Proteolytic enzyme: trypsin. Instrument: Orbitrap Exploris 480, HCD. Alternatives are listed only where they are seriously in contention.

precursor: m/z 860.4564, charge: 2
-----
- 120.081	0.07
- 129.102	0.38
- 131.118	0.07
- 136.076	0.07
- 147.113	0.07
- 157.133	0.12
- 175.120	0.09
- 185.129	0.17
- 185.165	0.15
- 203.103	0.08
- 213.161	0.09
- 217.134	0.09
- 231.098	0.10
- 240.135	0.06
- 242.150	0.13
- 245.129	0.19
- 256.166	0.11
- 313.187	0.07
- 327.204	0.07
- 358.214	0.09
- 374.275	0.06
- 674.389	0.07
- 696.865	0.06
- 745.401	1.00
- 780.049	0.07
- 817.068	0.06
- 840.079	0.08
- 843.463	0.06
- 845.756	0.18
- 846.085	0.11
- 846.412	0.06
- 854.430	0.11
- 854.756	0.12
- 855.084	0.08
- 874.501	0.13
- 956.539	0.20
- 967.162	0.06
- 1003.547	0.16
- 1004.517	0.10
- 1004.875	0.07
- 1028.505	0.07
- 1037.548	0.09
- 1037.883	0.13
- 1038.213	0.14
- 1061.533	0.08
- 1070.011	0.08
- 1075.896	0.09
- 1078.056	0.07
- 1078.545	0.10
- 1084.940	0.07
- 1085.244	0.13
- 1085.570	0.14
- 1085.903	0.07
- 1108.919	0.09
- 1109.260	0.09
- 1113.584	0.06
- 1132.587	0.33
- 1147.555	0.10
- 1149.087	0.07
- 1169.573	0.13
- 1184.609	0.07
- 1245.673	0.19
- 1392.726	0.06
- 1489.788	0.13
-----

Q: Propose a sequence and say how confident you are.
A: TEPFIEESIEEIRK
Confidence: highly likely

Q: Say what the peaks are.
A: 120.081: imm. F, 129.102: y1-H2O, 147.113: y1, 203.103: a2, 231.098: b2, 358.214: int(PFI), 674.389: y5, 696.865: y11^2, 745.401: y12^2, 874.501: y7, 1003.547: y8, 1028.505: b9-H2O, 1132.587: y9, 1245.673: y10, 1392.726: y11, 1489.788: y12

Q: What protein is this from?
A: GMP synthase [glutamine-hydrolyzing] subunit B (guaAB, Q6LYU3, Methanococcus maripaludis), residues 4 to 17.